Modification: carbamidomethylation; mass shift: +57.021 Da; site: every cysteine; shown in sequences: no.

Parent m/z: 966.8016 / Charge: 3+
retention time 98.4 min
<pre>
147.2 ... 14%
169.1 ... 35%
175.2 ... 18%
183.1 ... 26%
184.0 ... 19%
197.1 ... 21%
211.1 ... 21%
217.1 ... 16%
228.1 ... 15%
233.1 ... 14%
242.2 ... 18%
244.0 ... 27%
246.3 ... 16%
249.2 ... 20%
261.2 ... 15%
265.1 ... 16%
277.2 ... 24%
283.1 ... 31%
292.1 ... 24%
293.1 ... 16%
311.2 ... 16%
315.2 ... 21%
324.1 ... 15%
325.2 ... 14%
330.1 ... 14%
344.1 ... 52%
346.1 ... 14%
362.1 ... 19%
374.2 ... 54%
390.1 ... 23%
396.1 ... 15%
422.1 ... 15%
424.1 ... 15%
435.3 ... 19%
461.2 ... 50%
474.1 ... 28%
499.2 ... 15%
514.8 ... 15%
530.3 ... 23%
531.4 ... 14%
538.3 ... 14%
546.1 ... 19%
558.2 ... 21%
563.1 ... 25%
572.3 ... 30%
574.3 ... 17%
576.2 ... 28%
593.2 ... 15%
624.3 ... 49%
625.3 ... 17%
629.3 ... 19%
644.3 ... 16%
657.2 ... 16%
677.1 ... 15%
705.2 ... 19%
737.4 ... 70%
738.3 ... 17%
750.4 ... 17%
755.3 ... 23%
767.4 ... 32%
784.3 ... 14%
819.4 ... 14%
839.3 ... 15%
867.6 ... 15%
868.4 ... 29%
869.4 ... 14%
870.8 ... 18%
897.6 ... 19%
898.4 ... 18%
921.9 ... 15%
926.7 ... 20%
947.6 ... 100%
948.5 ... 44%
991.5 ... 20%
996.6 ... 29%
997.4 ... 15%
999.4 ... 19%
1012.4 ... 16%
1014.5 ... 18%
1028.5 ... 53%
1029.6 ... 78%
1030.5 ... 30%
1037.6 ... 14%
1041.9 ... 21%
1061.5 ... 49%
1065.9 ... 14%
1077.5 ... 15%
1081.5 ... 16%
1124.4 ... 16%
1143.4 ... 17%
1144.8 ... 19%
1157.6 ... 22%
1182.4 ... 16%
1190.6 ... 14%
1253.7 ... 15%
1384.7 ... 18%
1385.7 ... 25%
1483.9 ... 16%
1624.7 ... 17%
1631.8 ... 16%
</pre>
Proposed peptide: ESYPVFYLFQDGDFENPILYSGAVK (very strong)
Elemental formula: C138H192N28O41 | Calculated monoisotopic mass: 2897.3800 Da | Precursor mass error: +1.0 ppm | Bond coverage: 14 of 24 | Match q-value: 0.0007 | Order not shown by the fragments: E1-S2, Y3-V5, F6-L8, F9-Q10, G12-F14, P17-I18, G22-A23
Marked peaks:
| m/z | ion |
|---|---|
| 147.2 | y_1 |
| 217.1 | b_2 |
| 246.3 | y_2 |
| 362.1 | b_3-H2O |
| 374.2 | y_4 |
| 461.2 | y_5 |
| 576.2 | b_5 |
| 624.3 | y_6 |
| 625.3 | y_6 13C |
| 737.4 | y_7 |
| 738.3 | y_7 13C |
| 755.3 | y_14^2 |
| 947.6 | y_9 |
| 948.5 | y_9 13C |
| 999.4 | b_8 |
| 1061.5 | y_10 |
| 1081.5 | b_18^2 |
| 1190.6 | y_11 |
| 1624.7 | y_15 |

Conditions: The peptides result from digestion with trypsin. The experiment used HCD for fragmentation. Expect fragment mass errors of up to 0.5 m/z.